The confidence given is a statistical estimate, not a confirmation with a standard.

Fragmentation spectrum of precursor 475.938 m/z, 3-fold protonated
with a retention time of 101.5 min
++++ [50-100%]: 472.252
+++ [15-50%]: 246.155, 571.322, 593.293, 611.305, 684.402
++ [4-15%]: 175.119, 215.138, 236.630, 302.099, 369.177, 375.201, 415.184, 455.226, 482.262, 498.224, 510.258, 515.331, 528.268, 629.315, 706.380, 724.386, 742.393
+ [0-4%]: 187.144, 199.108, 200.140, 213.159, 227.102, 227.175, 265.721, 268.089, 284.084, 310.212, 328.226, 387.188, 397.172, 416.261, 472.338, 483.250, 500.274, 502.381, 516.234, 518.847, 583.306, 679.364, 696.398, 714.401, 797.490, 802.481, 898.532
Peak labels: 175.119 -> y1 | 187.144 -> internal IT-CO | 199.108 -> internal PE-CO | 213.159 -> internal LV | 215.138 -> internal IT | 227.102 -> internal PE | 227.175 -> internal LI | 236.630 -> y4 2+ | 246.155 -> y2 | 302.099 -> b3 | 310.212 -> internal LVP | 328.226 -> internal LIT | 375.201 -> y3 | 387.188 -> a4 | 397.172 -> b4-H2O | 415.184 -> b4 | 455.226 -> y4-NH3 | 472.252 -> y4 | 500.274 -> a5 | 510.258 -> b5-H2O | 528.268 -> b5 | 571.322 -> y5 | 611.305 -> b6-H2O | 629.315 -> b6 | 684.402 -> y6 | 714.401 -> a7 | 724.386 -> b7-H2O | 742.393 -> b7 | 797.490 -> y7 | 898.532 -> y8
Peptide matches:
- EGDLITLLVPEAR, near certain, 99%
PTMs: none
Molecular formula: C63H108N16O21
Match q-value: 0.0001
Protein: BAR/IMD domain-containing adapter protein 2 (Baiap2, Q6GMN2)
Residues: 399-411
Observed mass: 1424.792 Da
Residues the ladder does not order: E1-D3

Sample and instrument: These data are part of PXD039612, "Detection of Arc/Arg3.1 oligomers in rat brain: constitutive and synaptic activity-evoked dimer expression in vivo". Biological source: Rattus norvegicus. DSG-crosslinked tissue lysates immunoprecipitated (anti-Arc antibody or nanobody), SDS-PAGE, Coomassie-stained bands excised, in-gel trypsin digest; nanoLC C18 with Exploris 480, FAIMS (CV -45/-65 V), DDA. Proteins were cut into peptides with trypsin. Instrument used: Orbitrap Exploris 480. Fragmentation used: HCD.